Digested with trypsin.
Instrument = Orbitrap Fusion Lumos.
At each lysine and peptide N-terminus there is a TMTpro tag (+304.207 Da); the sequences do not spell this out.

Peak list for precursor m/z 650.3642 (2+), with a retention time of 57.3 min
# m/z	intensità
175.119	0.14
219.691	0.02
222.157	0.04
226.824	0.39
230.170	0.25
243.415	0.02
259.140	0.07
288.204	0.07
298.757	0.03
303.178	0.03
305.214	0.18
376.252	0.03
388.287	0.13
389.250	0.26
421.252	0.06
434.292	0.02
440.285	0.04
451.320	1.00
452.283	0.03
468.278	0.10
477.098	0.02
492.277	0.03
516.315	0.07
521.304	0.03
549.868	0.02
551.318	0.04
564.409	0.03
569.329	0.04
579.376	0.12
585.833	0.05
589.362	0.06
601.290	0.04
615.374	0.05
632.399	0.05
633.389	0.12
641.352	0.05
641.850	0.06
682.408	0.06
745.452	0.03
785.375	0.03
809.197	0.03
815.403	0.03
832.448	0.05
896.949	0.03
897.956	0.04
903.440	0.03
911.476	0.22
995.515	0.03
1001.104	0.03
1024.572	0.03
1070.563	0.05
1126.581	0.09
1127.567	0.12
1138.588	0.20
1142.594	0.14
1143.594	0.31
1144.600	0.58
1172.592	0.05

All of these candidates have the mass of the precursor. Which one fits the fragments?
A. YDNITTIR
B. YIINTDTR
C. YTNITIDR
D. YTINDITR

Pick D, YTINDITR. The b and y ion matches total 6 for A, 4 for B, 4 for C and 8 for D.

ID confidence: very likely, 95%
Assigned peaks: 389.250 = y3, 911.476 = b5, 305.214 = cleaved tag, 175.119 = y1, 468.278 = b1, 259.140 = y2-NH3, 682.408 = b3, 641.850 = precursor-NH3²⁺, 641.352 = precursor-H2O²⁺, 832.448 = y7, 440.285 = a1, 551.318 = b2-H2O, 601.290 = y5-NH3, 569.329 = b2, 1024.572 = b6